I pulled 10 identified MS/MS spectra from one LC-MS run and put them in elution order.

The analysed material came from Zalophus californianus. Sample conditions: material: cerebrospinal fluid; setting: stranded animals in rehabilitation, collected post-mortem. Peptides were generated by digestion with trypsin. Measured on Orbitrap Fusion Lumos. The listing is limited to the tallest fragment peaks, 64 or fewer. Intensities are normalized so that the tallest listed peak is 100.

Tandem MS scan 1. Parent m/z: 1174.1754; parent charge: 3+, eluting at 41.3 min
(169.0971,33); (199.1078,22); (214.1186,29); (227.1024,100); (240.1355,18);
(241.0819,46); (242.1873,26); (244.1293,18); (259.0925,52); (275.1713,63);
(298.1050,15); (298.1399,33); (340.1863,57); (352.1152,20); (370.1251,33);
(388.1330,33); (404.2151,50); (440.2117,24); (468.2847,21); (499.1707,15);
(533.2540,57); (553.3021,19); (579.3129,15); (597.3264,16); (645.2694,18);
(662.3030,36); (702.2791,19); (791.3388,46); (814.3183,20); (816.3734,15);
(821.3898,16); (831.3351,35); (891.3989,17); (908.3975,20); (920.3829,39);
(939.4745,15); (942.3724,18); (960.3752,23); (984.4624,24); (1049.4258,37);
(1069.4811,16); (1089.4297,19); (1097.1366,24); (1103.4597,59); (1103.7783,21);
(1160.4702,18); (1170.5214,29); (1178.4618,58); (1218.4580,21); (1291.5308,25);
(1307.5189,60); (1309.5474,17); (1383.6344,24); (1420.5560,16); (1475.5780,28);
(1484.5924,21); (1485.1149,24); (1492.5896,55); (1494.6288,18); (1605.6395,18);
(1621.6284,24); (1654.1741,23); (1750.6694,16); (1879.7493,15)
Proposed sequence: AAAPELKEEEEGEKEEEEGQEEEEEEEEGAK via the M+1 peak
P(correct): 90%
Also possible: none
Observed mass: 3519.504 Da (M+1 peak)
Residues whose order the peaks leave open: P4-E5, K7-E9, E10-E13, K14-E15, G19-Q20, G29-K31
Assignments:
int. AP 169.0971
int. PE-CO 199.1078
b3 214.1186
int. PE 227.1024
int. AAP 240.1355
int. EE-H2O 241.0819
int. LK 242.1873
int. EE 259.0925
y3 275.1713
int. APE 298.1399
int. PEL 340.1863
int. EEE-H2O 370.1251
int. EEE 388.1330
y4 404.2151
b5 440.2117
int. PELK 468.2847
y5 533.2540
b6 553.3021
int. PELKE 597.3264
y6-NH3 645.2694
y6 662.3030
y7 791.3388
y8 920.3829
b9 939.4745
y9 1049.4258
y10-H2O 1160.4702
y10 1178.4618
b23-H2O++ 1291.5308
y11 1307.5189
b13 1383.6344
y13-NH3 1475.5780
b26-H2O++ 1485.1149
y13 1492.5896
y14 1621.6284
y15 1750.6694
y16 1879.7493

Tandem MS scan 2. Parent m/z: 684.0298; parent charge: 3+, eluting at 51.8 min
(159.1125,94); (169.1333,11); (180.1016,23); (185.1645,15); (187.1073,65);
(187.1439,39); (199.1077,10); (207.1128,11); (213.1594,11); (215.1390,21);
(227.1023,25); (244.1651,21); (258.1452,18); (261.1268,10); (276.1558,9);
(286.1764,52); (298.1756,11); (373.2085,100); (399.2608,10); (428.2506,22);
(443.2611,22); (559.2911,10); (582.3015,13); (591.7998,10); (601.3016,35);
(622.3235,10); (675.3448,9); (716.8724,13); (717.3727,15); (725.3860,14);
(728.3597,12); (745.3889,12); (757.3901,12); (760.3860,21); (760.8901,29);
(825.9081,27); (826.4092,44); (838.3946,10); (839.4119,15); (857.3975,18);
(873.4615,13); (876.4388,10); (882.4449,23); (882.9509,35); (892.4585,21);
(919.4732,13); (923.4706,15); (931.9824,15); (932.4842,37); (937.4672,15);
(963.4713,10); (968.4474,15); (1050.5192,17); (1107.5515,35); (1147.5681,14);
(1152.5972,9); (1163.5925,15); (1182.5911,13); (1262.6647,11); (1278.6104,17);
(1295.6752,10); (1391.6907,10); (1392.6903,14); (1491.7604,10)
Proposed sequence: SVVLMSHLGRPDGVPMPEK via the M+1 peak
P(correct): 99%
Also possible: none
Observed mass: 2049.068 Da (M+1 peak)
Residues whose order the peaks leave open: S1-V2, G9-D12, G13-V14, P15-M16, E18-K19
Assignments:
a2 159.1125
int. VL-CO 185.1645
b2 187.1073
int. PE-CO 199.1077
int. VL 213.1594
int. PE 227.1023
y2-H2O 258.1452
y2 276.1558
b3 286.1764
y3 373.2085
b4 399.2608
y11++ 591.7998
y5 601.3016
y13++ 716.8724
y13++ isotope 717.3727
y7 757.3901
y14++ 760.3860
y14++ isotope 760.8901
y15++ 825.9081
y15++ isotope 826.4092
y16++ 882.4449
y16++ isotope 882.9509
y17-NH3++ 923.4706
y17++ 931.9824
y17++ isotope 932.4842
y10-H2O 1107.5515
y11 1182.5911
y12 1295.6752

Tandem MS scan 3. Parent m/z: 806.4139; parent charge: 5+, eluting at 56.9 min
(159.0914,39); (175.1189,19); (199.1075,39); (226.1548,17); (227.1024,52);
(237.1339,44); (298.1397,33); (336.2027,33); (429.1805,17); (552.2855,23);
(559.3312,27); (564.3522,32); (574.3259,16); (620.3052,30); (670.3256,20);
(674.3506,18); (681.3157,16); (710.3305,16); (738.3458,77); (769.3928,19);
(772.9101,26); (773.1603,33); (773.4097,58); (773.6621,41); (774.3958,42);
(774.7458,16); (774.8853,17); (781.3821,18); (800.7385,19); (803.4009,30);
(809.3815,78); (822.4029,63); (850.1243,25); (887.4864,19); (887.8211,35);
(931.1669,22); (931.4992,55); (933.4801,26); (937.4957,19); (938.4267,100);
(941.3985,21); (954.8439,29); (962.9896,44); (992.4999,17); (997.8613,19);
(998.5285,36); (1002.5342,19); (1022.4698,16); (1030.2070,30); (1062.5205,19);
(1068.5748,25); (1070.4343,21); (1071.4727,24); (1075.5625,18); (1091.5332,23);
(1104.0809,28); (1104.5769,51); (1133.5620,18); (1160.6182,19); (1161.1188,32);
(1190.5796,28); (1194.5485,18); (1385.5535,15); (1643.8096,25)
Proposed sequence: VHVSEEGAEPEAMLQVLGPKPALPAGAEDTAKEDAANRK via the M+2 peak
P(correct): 98%
Also possible: none
Observed mass: 4027.033 Da (M+2 peak)
Residues whose order the peaks leave open: V1-H2, S4-E5, L14-V16, P19-K20, P21-L23, P24-T30, A35-K39
Assignments:
int. EP-CO 199.1075
int. PK 226.1548
int. EP 227.1024
b2 237.1339
int. AEP 298.1397
b3 336.2027
int. PEAM 429.1805
b5 552.2855
y5 559.3312
int. PEAMLQ 670.3256
y6 674.3506
b6 681.3157
b7 738.3458
a8 781.3821
y7 803.4009
b8 809.3815
y16++ 822.4029
y26+++ 887.4864
y26+++ isotope 887.8211
y27+++ 931.1669
y8 931.4992
b9 938.4267
y28+++ 954.8439
y19++ 962.9896
y29+++ 997.8613
y9 1002.5342
y30+++ 1030.2070
y21++ 1075.5625
b21-NH3++ 1091.5332
y22++ 1104.0809
y22++ isotope 1104.5769
y23++ 1160.6182
y23++ isotope 1161.1188
y16 1643.8096

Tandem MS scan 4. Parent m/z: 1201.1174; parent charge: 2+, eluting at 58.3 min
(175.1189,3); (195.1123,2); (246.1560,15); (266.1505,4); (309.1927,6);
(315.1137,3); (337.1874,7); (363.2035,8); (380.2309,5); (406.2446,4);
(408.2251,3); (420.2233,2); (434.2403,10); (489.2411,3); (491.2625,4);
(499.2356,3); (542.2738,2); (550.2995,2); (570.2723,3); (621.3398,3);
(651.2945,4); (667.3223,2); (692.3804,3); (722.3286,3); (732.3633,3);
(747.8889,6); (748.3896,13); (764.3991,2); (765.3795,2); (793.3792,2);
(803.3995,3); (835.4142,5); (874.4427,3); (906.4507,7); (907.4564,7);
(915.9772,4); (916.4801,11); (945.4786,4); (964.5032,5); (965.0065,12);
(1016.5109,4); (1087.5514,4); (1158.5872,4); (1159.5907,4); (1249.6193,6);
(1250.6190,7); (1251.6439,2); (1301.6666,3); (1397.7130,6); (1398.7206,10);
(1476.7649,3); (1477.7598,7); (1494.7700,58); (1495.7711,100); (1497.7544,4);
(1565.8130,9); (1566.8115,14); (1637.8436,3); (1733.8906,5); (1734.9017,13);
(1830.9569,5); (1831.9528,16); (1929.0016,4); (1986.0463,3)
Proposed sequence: LAAC(+57.02)GPPPAAPPAAAAAAAASGVAGDAR via the M+1 peak
P(correct): 99%
Also possible: none
Observed mass: 2400.220 Da (M+1 peak)
Residues whose order the peaks leave open: L1-G5, P8-A9, P12-A14, S21-V23, A24-D26
Assignments:
y1 175.1189
y2 246.1560
int. PPA 266.1505
int. C(+57.02)GP 315.1137
int. PPAA 337.1874
int. PPPA 363.2035
int. PPAAA 408.2251
int. PPPAA 434.2403
y5 489.2411
a6 542.2738
b6 570.2723
b7 667.3223
y8 732.3633
y18++ 747.8889
y18++ isotope 748.3896
y9 803.3995
b9 835.4142
y10 874.4427
b10 906.4507
y22-NH3++ 907.4564
y22++ 915.9772
y22++ isotope 916.4801
y11 945.4786
y23++ 964.5032
y23++ isotope 965.0065
y12 1016.5109
y13 1087.5514
y14 1158.5872
y14 isotope 1159.5907
y17 1397.7130
y17 isotope 1398.7206
y18-H2O 1476.7649
y18-H2O isotope 1477.7598
y18 1494.7700
y18 isotope 1495.7711
y19 1565.8130
y19 isotope 1566.8115
y21 1733.8906
y21 isotope 1734.9017
y22 1830.9569
y22 isotope 1831.9528

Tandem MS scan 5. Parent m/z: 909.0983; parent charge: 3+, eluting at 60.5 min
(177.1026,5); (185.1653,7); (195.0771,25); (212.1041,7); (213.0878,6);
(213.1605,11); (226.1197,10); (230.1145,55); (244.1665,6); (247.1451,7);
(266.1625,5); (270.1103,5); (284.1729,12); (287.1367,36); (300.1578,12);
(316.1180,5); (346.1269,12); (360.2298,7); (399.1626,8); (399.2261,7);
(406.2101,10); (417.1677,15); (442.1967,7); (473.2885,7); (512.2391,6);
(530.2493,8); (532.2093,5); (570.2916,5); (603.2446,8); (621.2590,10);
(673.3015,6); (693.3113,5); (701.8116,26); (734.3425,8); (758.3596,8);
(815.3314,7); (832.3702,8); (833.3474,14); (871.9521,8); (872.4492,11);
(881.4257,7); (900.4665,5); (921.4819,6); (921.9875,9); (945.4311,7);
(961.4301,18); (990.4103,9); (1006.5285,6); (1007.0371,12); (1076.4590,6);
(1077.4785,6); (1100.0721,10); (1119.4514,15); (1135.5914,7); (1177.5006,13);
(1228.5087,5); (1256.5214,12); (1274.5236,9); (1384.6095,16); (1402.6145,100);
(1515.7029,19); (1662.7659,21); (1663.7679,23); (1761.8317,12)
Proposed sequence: TQGFTEDAIVFLPQTDKC(+57.02)MEEHK via the M+1 peak
P(correct): 99%
Also possible: none
Observed mass: 2724.273 Da (M+1 peak)
Residues whose order the peaks leave open: T1-Q2, F4-I9, P13-Q14, M19-E21, H22-K23
Assignments:
int. IV-CO 185.1653
b2-H2O 212.1041
b2-NH3 213.0878
int. IV 213.1605
int. PQ 226.1197
b2 230.1145
int. VF 247.1451
y2-H2O 266.1625
b3-NH3 270.1103
y2 284.1729
b3 287.1367
int. DAI 300.1578
int. EDA 316.1180
int. TED 346.1269
int. IVF 360.2298
int. DAIV 399.2261
y6++ 417.1677
int. PQTD 442.1967
int. PQTDK 570.2916
y5 673.3015
y11++ 701.8116
y12++ 758.3596
y6-H2O 815.3314
b8-NH3 833.3474
y14++ 881.4257
b9-H2O 945.4311
y7 961.4301
y8 1076.4590
y9 1177.5006
y11-H2O 1384.6095
y11 1402.6145
y12 1515.7029
y13 1662.7659
y13 isotope 1663.7679
y14 1761.8317

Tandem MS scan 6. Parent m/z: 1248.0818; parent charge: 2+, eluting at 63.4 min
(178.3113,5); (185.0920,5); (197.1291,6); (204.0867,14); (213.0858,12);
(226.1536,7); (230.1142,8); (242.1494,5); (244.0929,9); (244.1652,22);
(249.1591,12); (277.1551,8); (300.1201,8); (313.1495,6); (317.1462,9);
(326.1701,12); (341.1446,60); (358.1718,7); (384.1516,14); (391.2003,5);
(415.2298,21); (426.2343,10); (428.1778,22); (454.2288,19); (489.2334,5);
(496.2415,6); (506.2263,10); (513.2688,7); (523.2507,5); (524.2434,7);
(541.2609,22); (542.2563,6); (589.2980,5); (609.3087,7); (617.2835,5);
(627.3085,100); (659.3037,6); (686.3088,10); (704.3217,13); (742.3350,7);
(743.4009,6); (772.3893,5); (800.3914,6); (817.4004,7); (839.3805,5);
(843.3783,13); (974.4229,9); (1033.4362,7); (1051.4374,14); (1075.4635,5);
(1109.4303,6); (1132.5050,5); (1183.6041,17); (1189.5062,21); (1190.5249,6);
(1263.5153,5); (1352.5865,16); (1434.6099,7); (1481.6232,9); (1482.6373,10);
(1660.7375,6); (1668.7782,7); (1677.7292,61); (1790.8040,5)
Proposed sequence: YISPDQLPVEYGGTMTDPDGNPK via the M+1 peak
P(correct): 99%
Also possible: none
Observed mass: 2494.149 Da (M+1 peak)
Residues whose order the peaks leave open: Y1-I2, S3-Q6, P8-V9, P18-D19, G20-N21, P22-K23
Assignments:
int. SP 185.0920
int. PV 197.1291
int. PD 213.0858
y2-H2O 226.1536
int. QL 242.1494
int. DQ 244.0929
y2 244.1652
a2 249.1591
b2 277.1551
int. SPD 300.1201
int. PVE 326.1701
int. PDQ 341.1446
int. PDGN 384.1516
y4 415.2298
int. SPDQ 428.1778
int. PDQL 454.2288
int. PVEY 489.2334
y6-H2O 609.3087
y6 627.3085
b6-H2O 686.3088
b6 704.3217
y7 742.3350
b7-NH3 800.3914
b7 817.4004
y16++ 839.3805
y8 843.3783
y9 974.4229
y10 1075.4635
y11 1132.5050
y12 1189.5062
y13 1352.5865
y14 1481.6232
y14 isotope 1482.6373
y16-NH3 1660.7375
y16 1677.7292
y17 1790.8040

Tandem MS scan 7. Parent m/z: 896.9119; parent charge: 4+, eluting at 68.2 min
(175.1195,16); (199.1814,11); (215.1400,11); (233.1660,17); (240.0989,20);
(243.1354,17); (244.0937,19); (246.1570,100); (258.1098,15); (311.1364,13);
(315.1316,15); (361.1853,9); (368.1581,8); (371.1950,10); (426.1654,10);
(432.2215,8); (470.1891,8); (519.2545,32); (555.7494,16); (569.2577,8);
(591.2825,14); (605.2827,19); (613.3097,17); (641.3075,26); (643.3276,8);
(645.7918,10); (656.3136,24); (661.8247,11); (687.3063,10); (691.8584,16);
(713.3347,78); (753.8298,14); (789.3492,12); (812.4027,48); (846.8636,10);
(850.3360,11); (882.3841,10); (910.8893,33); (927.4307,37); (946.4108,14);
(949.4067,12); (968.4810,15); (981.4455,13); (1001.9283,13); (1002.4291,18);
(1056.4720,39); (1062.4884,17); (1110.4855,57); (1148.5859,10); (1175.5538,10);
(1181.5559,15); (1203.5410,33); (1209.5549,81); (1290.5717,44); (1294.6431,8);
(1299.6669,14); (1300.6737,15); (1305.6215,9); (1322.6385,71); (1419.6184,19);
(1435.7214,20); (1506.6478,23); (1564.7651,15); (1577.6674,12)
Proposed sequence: FLNEHPGGEEVLLEQAGADASESFEDVGHSADAR via the M+1 peak
P(correct): 90%
Also possible: FLNEHPGGEEVLLEQ(+0.98)AGADASESFEDVGHSADAR (confidence 5%)
Observed mass: 3583.618 Da (M+1 peak)
Residues whose order the peaks leave open: F1-H5, P6-E9
Assignments for the first candidate:
y1 175.1195
int. LE-CO 215.1400
a2 233.1660
int. EQ-H2O 240.0989
int. LE 243.1354
int. NE 244.0937
y2 246.1570
int. EQ 258.1098
int. AGAD 315.1316
y3 361.1853
int. LEQ 371.1950
y4 432.2215
int. PGGEE 470.1891
y5 519.2545
b10++ 555.7494
int. PGGEEV 569.2577
b11++ 605.2827
a5 613.3097
b5 641.3075
y12++ 645.7918
y6 656.3136
b12++ 661.8247
y7 713.3347
y14++ 753.8298
y15++ 789.3492
y8 812.4027
y16++ 846.8636
y17++ 882.3841
y18++ 910.8893
y9 927.4307
y19++ 946.4108
b9 981.4455
y20-NH3++ 1001.9283
y20-NH3++ isotope 1002.4291
y10 1056.4720
b10 1110.4855
a11 1181.5559
y11 1203.5410
b11 1209.5549
y12 1290.5717
a12 1294.6431
b12-NH3 1305.6215
b12 1322.6385
y13 1419.6184
b13 1435.7214
y14 1506.6478
b14 1564.7651

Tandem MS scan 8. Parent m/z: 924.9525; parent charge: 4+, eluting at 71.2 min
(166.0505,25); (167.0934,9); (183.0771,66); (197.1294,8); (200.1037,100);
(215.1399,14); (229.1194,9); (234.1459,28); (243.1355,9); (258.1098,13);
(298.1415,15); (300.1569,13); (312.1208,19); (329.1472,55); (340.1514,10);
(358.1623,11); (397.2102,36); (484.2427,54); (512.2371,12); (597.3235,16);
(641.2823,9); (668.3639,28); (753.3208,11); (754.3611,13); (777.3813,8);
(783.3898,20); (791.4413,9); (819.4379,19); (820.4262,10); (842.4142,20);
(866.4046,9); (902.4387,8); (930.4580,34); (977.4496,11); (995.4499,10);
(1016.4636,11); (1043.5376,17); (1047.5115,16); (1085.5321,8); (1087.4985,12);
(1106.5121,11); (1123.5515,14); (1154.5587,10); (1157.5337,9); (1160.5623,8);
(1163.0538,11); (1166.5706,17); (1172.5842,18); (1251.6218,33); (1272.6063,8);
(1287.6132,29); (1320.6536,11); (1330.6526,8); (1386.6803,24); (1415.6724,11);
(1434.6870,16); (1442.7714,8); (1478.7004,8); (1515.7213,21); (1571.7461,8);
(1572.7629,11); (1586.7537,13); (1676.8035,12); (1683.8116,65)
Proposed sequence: AQELDALDNSHPIEVSVGHPAEVDEIFDAISYSK via the M+1 peak
P(correct): 90%
Also possible: AQELDALDN(+0.98)SHPIEVSVGHPAEVDEIFDAISYSK (confidence 10%)
Observed mass: 3695.781 Da (M+1 peak)
Residues whose order the peaks leave open: A1-Q2, D5-H11, P12-H19, S33-K34
Assignments for the first candidate:
b2-NH3 183.0771
b2 200.1037
int. EL-CO 215.1399
int. LD 229.1194
y2 234.1459
int. EL 243.1355
int. QE 258.1098
int. PAE 298.1415
int. LDA 300.1569
b3-NH3 312.1208
b3 329.1472
int. ELD-H2O 340.1514
int. ELD 358.1623
y3 397.2102
y4 484.2427
int. PAEVD 512.2371
y5 597.3235
int. PAEVDE 641.2823
y6 668.3639
y7 783.3898
y15++ 842.4142
y16-NH3++ 902.4387
y8 930.4580
y9 1043.5376
y30+++ 1085.5321
y10-H2O 1154.5587
y10 1172.5842
y23++ 1251.6218
y11 1287.6132
y12 1386.6803
y13 1515.7213
y14 1586.7537
y15 1683.8116

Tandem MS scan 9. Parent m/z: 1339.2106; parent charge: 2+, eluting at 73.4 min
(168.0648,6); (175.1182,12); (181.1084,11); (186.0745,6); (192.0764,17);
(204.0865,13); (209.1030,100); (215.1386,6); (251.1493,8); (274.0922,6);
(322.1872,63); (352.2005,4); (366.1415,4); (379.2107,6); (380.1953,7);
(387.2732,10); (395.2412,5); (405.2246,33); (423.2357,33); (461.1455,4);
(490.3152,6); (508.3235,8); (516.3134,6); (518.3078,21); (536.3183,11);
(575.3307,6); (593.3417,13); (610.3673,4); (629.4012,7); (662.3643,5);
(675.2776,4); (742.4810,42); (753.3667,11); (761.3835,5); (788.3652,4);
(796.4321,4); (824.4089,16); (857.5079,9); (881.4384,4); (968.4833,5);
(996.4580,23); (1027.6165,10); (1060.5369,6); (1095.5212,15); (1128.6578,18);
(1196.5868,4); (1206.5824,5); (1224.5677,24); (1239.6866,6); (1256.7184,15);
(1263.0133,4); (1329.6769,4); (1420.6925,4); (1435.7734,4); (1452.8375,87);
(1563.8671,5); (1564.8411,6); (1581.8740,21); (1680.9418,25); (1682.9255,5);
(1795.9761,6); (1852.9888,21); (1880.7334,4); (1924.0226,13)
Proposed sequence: AHITLGC(+57.02)AGDVEPVQTGIDLLEIVR via the M+1 peak
P(correct): 99%
Also possible: none
Observed mass: 2676.407 Da (M+1 peak)
Residues whose order the peaks leave open: A1-H2, P13-V14, G17-I18, I23-V24
Assignments:
y1 175.1182
a2 181.1084
b2 209.1030
int. IT 215.1386
int. HI 251.1493
b3 322.1872
int. HIT 352.2005
y3 387.2732
a4 395.2412
b4-H2O 405.2246
b4 423.2357
a5 508.3235
y4 516.3134
b5-H2O 518.3078
b5 536.3183
b6-H2O 575.3307
b6 593.3417
y5 629.4012
y6 742.4810
b7 753.3667
b8 824.4089
y7 857.5079
b9 881.4384
b10 996.4580
y9 1027.6165
b11 1095.5212
y10 1128.6578
b12 1224.5677
y11-NH3 1239.6866
y11 1256.7184
prec-H2O++ 1329.6769
b14 1420.6925
y13 1452.8375
y14-H2O 1563.8671
y14-NH3 1564.8411
y14 1581.8740
y15 1680.9418
y16 1795.9761
y17 1852.9888
y18 1924.0226

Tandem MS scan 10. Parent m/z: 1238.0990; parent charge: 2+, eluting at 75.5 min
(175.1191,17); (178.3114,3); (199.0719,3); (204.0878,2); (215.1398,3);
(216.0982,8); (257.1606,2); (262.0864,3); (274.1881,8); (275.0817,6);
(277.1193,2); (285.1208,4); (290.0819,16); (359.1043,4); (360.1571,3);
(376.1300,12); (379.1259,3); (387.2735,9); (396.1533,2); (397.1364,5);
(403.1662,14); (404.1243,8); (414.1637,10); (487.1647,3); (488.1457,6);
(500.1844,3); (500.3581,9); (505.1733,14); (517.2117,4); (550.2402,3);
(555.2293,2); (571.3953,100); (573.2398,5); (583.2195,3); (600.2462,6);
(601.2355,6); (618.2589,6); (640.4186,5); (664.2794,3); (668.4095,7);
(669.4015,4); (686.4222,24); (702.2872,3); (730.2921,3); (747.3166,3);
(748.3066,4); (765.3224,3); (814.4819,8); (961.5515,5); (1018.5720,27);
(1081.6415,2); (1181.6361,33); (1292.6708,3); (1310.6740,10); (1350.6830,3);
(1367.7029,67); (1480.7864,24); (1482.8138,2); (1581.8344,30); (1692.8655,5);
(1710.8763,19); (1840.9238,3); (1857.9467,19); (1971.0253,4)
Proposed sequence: TNC(+57.02)ELFETLGEYGFQN(+0.98)ALLVR
P(correct): 99%
Also possible: none
Observed mass: 2474.183 Da
Residues whose order the peaks leave open: T1-N2
Assignments:
y1 175.1191
b2-NH3 199.0719
int. TL 215.1398
b2 216.0982
y2-NH3 257.1606
int. C(+57.02)E-CO 262.0864
y2 274.1881
int. NC(+57.02) 275.0817
int. FE 277.1193
int. C(+57.02)E 290.0819
b3-NH3 359.1043
b3 376.1300
y3 387.2735
int. C(+57.02)EL 403.1662
int. NC(+57.02)E 404.1243
b4-H2O 487.1647
b4-NH3 488.1457
y4 500.3581
b4 505.1733
int. NC(+57.02)EL 517.2117
y5 571.3953
b5-H2O 600.2462
b5-NH3 601.2355
b5 618.2589
y6-NH3 669.4015
y6 686.4222
b6-H2O 747.3166
b6-NH3 748.3066
b6 765.3224
y7 814.4819
y8 961.5515
y9 1018.5720
y10 1181.6361
y11-H2O 1292.6708
y11 1310.6740
y12-NH3 1350.6830
y12 1367.7029
y13 1480.7864
y14 1581.8344
y15-H2O 1692.8655
y15 1710.8763
y16-NH3 1840.9238
y16 1857.9467
y17 1971.0253